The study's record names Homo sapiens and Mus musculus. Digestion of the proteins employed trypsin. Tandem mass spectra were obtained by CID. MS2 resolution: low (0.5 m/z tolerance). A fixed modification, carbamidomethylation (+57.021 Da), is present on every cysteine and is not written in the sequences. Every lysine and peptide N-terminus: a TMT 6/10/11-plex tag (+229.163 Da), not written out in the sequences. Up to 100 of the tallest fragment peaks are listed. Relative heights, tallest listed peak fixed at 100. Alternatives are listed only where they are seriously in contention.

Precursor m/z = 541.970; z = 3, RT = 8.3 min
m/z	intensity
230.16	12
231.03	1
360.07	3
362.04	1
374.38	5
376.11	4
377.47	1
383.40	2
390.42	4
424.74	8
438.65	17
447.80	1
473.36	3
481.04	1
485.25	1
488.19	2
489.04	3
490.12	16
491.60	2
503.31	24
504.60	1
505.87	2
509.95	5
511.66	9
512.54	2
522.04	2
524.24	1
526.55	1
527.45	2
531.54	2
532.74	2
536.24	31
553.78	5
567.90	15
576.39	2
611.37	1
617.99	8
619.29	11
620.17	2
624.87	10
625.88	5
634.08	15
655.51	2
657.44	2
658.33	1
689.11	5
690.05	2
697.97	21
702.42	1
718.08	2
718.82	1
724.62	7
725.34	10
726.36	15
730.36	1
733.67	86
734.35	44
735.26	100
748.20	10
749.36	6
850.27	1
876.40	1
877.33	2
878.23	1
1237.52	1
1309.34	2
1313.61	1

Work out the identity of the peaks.
* 376.11 = y1+
* 438.65 = b3++
* 490.12 = y2+
* 503.31 = b4++
* 536.24 = parent-H2O+++
* 567.90 = b5++
* 617.99 = y6++
* 619.29 = y3+
* 620.17 = y3+ isotope
* 624.87 = b6++
* 748.20 = y4+
* 749.36 = y4+ isotope
* 877.33 = y5+
* 878.23 = y5+ isotope

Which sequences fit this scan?
CKEEENK (confidence 99%)

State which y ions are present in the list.
y1, y2, y3, y4, y5 and y6.

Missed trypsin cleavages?
Count: 1. Location: after K2.

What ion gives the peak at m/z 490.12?
m/z 490.12 is y2+: the last 2 residues (NK), charge 1+.